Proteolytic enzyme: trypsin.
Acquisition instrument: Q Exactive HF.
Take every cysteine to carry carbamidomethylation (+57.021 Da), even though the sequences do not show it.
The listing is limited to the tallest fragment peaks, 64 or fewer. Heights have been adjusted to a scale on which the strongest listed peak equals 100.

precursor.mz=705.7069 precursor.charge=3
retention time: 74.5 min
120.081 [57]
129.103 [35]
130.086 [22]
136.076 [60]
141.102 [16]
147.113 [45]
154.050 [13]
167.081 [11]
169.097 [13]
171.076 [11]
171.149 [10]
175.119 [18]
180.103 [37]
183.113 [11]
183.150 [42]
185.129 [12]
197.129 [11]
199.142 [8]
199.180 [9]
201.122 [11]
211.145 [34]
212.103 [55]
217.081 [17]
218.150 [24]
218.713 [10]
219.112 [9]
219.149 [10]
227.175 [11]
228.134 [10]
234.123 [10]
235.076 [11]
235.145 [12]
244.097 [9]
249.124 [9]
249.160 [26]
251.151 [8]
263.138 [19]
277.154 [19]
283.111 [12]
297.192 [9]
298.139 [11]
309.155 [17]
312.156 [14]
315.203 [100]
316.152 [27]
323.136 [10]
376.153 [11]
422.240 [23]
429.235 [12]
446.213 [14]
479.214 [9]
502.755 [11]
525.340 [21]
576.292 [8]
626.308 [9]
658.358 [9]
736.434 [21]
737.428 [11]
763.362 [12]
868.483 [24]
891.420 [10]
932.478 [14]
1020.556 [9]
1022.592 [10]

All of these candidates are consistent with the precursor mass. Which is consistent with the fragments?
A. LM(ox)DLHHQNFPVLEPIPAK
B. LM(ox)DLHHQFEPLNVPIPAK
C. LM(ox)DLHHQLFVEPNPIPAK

Candidate C. Number of matched b and y ions: 9 for A, 9 for B and 12 for C.

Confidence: 0.99
Explained peaks:
ion	m/z
y(1)	147.113
y(2)	218.150
y(3)	315.203
y(5)	525.340
y(7)	736.434
b(3)	376.153
b(5)	626.308
b(6)	763.362
b(7)	891.420
b(7)++	446.213
b(8)++	502.755
b(9)++	576.292
y(1)-H2O	129.103
y(1)-NH3	130.086
y(2)-NH3	201.122
y(3)-H2O	297.192
b(2)-CH4SO	197.129
b(3)-CH4SO	312.156
int(PNP)	309.155
int(PNPI)	422.240
immonium F	120.081